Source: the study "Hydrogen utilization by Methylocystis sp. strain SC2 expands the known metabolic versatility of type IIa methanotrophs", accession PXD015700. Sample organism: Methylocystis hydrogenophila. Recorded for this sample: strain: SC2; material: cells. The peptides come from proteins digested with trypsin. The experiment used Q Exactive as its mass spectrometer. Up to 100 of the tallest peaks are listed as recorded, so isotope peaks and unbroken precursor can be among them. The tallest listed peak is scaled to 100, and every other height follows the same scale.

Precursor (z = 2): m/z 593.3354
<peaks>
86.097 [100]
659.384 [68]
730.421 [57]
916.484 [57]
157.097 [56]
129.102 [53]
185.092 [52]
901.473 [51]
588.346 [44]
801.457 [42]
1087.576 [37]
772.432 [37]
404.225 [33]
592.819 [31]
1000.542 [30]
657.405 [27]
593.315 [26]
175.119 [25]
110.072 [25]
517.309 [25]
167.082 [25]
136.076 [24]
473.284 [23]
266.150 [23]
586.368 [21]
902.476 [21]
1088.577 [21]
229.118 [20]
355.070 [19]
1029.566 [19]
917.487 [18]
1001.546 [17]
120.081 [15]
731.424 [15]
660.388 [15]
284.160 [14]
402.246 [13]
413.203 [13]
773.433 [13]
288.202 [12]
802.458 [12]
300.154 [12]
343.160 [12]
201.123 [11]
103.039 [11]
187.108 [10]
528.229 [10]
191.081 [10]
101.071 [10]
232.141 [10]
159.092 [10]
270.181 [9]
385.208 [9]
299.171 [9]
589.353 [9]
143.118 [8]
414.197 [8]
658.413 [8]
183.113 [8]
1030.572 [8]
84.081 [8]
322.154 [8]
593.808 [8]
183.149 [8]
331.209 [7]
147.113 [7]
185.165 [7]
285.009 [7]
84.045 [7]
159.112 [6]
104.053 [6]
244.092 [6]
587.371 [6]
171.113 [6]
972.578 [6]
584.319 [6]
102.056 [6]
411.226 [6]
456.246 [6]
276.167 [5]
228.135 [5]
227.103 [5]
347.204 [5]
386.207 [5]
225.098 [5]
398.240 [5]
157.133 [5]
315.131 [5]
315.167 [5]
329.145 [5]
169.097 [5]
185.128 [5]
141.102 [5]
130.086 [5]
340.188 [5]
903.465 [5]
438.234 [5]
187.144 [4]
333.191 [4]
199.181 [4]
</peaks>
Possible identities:
- GVLDAAAALGATR - probable
Mods: none; Error: +4.1 ppm; Intensity explained: 46%; Backbone bonds with an ion: 11 of 12; Observed mass: 1184.656 Da; Order not fixed by the main ion series: G1-V2
Assignments: immonium L/I at 86.097; a2 at 129.102; internal LG-CO at 143.118; b2 at 157.097; internal AL-CO at 157.133; internal LG at 171.113; y1 at 175.119; internal AL at 185.128; internal LD-CO at 201.123; internal LD at 229.118; b3 at 270.181; y2 at 276.167; internal LDA at 300.154; internal DAAA at 329.145; y3 at 347.204; b4 at 385.208; y4 at 404.225; b5-H2O at 438.234; b5 at 456.246; y5 at 517.309; y6 at 588.346; y6 M+1 at 589.353; y7 at 659.384; y7 M+1 at 660.388; y8 at 730.421; y8 M+1 at 731.424; y9 at 801.457; y9 M+1 at 802.458; y10 at 916.484; y10 M+1 at 917.487; y11 at 1029.566; y11 M+1 at 1030.572